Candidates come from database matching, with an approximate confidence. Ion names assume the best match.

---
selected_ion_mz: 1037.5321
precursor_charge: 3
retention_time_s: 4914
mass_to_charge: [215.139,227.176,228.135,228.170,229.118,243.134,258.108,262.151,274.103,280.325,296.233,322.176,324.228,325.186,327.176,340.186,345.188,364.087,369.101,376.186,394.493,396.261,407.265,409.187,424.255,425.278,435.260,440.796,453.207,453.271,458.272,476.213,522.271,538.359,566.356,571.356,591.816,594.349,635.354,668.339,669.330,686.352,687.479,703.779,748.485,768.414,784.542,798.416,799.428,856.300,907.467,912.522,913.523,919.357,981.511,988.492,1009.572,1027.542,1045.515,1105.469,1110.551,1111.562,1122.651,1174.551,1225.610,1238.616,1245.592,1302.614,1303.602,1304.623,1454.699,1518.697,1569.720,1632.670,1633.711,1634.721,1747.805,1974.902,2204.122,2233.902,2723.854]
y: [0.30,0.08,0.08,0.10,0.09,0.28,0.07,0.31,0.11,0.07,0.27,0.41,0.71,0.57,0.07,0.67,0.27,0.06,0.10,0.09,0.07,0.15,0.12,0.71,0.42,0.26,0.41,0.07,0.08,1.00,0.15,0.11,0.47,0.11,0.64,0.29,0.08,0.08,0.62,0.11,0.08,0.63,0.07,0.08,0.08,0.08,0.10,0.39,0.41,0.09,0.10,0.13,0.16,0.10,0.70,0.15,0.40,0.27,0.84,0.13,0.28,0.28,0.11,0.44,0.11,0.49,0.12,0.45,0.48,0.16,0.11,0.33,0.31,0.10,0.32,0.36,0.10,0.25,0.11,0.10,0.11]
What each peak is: 262.151 is y2, 409.187 is y3, 522.271 is y4, 635.354 is y5, 798.416 is y6, 988.492 is y7, 1045.515 is y8, 1174.551 is y9, 1245.592 is y10, 1302.614 is y11, 1518.697 is y13, 1633.711 is y14, 1974.902 is y17, 243.134 is b2, 340.186 is b3, 453.271 is b4, 566.356 is b5, 345.188 is y3-CH4SO, 458.272 is y4-CH4SO, 571.356 is y5-CH4SO, 981.511 is y8-CH4SO, 1110.551 is y9-CH4SO, 1238.616 is y11-CH4SO, 1454.699 is y13-CH4SO, 1569.720 is y14-CH4SO, 322.176 is b3-H2O, 435.260 is b4-H2O, 215.139 is a2, 425.278 is a4, 538.359 is a5, 227.176 is internal-LI, 228.135 is internal-LN, 229.118 is internal-DL, 258.108 is internal-EGA, 274.103 is internal-SEG, 324.228 is internal-LPL, 325.186 is internal-PLN, 376.186 is internal-FDL, 424.255 is internal-PLNV, 476.213 is internal-NVFD, 686.352 is internal-PLNVFD, 1111.562 is y9-CH4SO 13C, 1634.721 is y14 13C
Suggested sequence: ELPLIPLNVFDLIDSEGAEGW[Trp->Kynurenin]YLIM[Oxidation]SR
Conf.: fairly confident
Molecular formula: C142H220N32O44S
Explained intensity: 75%
Cleavages seen: 17 of 26
Protein match: Glycoprotease family (COPRO5265_0632, B5Y890)

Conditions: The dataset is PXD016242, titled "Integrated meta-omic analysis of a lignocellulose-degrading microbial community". Sample details: organism: SEM1b microbial consortium (Ruminiclostridium thermocellum, Coprothermobacter proteolyticus, Methanothermobacter thermautotrophicus and others); material: cells from culture; medium: spruce cellulose medium; time: 13 h. Protein cleavage by trypsin. Instrument: Q Exactive (fragmentation by HCD).